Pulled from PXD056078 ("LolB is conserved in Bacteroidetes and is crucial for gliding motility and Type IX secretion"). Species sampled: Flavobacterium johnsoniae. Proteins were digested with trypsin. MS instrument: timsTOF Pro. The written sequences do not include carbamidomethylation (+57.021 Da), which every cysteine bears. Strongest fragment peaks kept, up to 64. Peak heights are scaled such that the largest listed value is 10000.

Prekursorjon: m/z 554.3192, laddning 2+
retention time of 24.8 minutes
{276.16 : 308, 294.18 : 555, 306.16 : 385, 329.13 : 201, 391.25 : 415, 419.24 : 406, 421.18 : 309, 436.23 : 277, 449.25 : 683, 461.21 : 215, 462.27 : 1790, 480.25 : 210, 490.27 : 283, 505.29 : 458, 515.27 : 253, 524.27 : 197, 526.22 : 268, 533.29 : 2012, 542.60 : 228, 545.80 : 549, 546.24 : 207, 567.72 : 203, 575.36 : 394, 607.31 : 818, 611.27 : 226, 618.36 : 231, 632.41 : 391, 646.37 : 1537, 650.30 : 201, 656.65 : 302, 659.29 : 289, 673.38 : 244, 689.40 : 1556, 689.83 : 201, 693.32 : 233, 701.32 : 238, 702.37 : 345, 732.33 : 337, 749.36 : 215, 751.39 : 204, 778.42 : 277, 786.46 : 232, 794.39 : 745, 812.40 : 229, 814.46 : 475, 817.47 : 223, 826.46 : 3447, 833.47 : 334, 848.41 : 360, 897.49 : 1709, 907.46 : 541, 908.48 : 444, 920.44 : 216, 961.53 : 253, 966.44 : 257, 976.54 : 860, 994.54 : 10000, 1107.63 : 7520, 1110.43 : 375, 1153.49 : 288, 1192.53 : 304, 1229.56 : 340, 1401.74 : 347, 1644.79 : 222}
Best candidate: IPAHNIPAFK
Certainty: almost certain, 99%
Modified residues: none | Molecular formula: C53H82N14O12 | Bond coverage: 8 of 9 | Order not shown by the fragments: P7-A8
Annotation: y9+ at 994.54; prec+ at 1107.63; y7+ at 826.46; b5+ at 533.29; y4+ at 462.27; y8+ at 897.49; y6+ at 689.40; b6+ at 646.37; y8++ at 449.25; y2+ at 294.18; prec-NH3++ at 545.80; b8+ at 814.46; b4+ at 419.24; y5+ at 575.36; internal-PAH at 306.16; internal-AHNI at 436.23; b9+ at 961.53; b5-H2O+ at 515.27; a8+ at 786.46